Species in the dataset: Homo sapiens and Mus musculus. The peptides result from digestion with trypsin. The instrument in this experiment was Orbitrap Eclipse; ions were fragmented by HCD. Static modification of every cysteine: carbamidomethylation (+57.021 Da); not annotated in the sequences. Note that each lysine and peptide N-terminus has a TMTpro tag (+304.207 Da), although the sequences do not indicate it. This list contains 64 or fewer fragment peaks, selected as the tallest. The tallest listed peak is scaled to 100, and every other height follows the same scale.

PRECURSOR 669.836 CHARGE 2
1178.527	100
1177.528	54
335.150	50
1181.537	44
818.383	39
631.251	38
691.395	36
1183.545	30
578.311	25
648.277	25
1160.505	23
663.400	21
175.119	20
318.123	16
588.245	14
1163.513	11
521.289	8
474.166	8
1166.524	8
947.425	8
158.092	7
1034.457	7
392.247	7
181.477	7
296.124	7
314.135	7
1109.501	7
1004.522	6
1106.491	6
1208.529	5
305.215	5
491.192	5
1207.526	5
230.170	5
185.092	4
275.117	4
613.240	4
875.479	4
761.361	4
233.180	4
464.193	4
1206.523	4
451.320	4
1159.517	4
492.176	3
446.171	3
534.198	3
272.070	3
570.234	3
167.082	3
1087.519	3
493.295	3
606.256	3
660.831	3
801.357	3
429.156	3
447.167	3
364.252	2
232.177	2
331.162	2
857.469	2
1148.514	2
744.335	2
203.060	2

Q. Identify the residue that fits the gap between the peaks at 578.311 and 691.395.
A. The interval measures 113.084 and matches leucine or isoleucine (L/I), residue mass 113.084.

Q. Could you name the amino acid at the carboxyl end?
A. That is arginine (R).

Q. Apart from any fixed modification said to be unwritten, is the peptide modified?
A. Modifications to report: none.

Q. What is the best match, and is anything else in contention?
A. SEGLPSECR
Assignment confidence: 99%
Other possibilities: -

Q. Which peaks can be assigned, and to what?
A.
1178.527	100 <?>
1177.528	54 <?>
335.150	50 <y2>
1181.537	44 <?>
818.383	39 <y7>
631.251	38 <y5-NH3>
691.395	36 <b4>
1183.545	30 <?>
578.311	25 <b3>
648.277	25 <y5>
1160.505	23 <?>
663.400	21 <a4>
175.119	20 <y1>
318.123	16 <y2-NH3>
588.245	14 <?>
1163.513	11 <?>
521.289	8 <b2>
474.166	8 <PSEC internal>
1166.524	8 <?>
947.425	8 <y8>
158.092	7 <y1-NH3>
1034.457	7 <?>
392.247	7 <b1>
181.477	7 <?>
296.124	7 <PSE-H2O internal>
314.135	7 <PSE internal>
1109.501	7 <?>
1004.522	6 <b7>
1106.491	6 <?>
1208.529	5 <?>
305.215	5 <whole tag>
491.192	5 <?>
1207.526	5 <?>
230.170	5 <?>
185.092	4 <PS internal>
275.117	4 <?>
613.240	4 <?>
875.479	4 <b6>
761.361	4 <y6>
233.180	4 <?>
464.193	4 <y3>
1206.523	4 <?>
451.320	4 <?>
1159.517	4 <?>
492.176	3 <?>
446.171	3 <?>
534.198	3 <y4-NH3>
272.070	3 <?>
570.234	3 <?>
167.082	3 <PS-H2O internal>
1087.519	3 <?>
493.295	3 <a2>
606.256	3 <?>
660.831	3 <prec-H2O^2>
801.357	3 <y7-NH3>
429.156	3 <?>
447.167	3 <y3-NH3>
364.252	2 <a1>
232.177	2 <?>
331.162	2 <?>
857.469	2 <b6-H2O>
1148.514	2 <?>
744.335	2 <y6-NH3>
203.060	2 <?>

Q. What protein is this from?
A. Homeodomain-only protein (HOPX, Q9BPY8, Homo sapiens), residues 61 to 69; it is shared, with other genes numbering 1.

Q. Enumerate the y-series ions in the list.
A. y1, y2, y3, y5, y6, y7 and y8.